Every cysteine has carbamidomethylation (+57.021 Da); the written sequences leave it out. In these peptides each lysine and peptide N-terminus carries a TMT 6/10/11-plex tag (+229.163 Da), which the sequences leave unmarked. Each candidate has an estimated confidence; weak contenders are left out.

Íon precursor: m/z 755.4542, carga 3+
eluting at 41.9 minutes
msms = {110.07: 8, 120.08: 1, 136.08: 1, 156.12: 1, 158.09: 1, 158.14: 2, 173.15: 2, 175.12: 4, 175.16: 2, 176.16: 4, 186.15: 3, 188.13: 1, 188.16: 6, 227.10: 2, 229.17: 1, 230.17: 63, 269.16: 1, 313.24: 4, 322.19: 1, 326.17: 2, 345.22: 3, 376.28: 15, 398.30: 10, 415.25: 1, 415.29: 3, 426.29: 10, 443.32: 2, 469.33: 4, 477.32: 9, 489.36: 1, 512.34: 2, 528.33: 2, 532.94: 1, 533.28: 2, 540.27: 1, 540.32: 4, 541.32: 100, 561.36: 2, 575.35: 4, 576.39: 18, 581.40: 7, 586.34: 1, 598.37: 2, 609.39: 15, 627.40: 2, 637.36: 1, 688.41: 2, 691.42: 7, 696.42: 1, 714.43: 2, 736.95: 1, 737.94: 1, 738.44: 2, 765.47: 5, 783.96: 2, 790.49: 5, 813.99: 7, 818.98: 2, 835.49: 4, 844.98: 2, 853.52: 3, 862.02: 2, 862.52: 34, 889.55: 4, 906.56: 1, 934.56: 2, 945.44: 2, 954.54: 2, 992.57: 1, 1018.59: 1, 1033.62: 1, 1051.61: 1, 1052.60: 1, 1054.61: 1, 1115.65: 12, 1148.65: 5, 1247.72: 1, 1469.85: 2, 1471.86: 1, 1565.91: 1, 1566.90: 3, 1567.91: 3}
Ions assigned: y1 +K (376.28), y2 +T (477.32), y3 +V (576.39), y4 +D (691.42), y5 +V (790.49), y6 +V (889.55), y7 +E (1018.59), y8 +P (1115.65), y9^2 +K (736.95), y10^2 +G (765.47), y11^2 +P (813.99), y12^2 +P (862.52), b2 +PV (426.29), b3 +D (541.32), b7^2 (575.35), b9^2 +PE (688.41), b10^2 +V (737.94), b12^2 +VD (844.98), y12-H2O^2 (853.52), a2 (398.30), internal PE (227.10), internal PEV (326.17), internal GK (415.29), internal PGK (512.34), internal PEVVD (540.27), internal PPGK (609.39), internal PGKPE (738.44), internal PPGKPE (835.49), cleaved tag (230.17)
Best match: PVDPPGKPEVVDVTK, 99%
PTMs: only the fixed ones; Elemental formula: C95[13C]12H177N20[15N]3O29; Error: +0.5 ppm; Intensity explained: 74%; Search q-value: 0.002; From protein: Titin (Ttn, A2ASS6); Position in protein: 20978-20992; Neutral mass: 2263.341 Da; Residues the ladder does not order: P1-V2

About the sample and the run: The sample originates from Mus musculus. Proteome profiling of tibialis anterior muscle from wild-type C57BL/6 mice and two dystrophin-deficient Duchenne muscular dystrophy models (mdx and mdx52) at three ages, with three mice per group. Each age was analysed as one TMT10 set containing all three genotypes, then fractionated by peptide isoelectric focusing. Protein digestion was performed with trypsin. The mass spectrometer used was Q Exactive, with HCD as the fragmentation method.